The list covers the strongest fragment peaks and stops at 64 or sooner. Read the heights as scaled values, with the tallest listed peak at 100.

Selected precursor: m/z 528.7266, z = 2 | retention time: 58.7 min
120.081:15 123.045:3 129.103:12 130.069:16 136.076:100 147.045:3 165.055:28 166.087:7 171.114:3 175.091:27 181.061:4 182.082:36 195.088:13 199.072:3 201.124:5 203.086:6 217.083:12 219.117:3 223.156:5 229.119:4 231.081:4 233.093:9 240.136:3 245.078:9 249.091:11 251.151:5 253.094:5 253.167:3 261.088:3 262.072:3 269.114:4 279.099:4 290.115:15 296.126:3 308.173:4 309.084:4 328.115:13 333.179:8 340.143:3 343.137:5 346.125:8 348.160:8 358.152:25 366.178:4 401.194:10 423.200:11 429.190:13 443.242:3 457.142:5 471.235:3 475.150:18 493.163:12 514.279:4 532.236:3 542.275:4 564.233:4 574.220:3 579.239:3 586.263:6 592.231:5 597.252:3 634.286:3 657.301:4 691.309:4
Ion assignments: 182.082 y(1) | 269.114 y(2) | 634.286 y(5) | 691.309 y(6) | 203.086 b(2) | 429.190 b(8)-H2O++ | 175.091 a(2) | 308.173 int. GHI | 358.152 int. YGH | 366.178 int. HID | 423.200 int. GHID | 471.235 int. YGHI | 136.076 Imm-Y
Best match: MAYGHIDSY
Confidence: fairly confident, 85%
Modifications: none | Backbone bonds with an ion: 5 of 8 | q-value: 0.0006 | Source protein: E3 ubiquitin-protein ligase Praja-1 (PJA1, Q8NG27) | Residues: 113-121 | Taxon: Homo sapiens

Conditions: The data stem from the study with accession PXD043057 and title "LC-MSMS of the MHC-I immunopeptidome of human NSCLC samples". Sampled organism(s): Homo sapiens. Sample conditions: material: lung tumor tissue; clinical group: non-small cell lung carcinoma; extract: MHC class I immunoprecipitation (W6/32), eluted peptides. No protease was added before measurement. Instrument = orbitrap.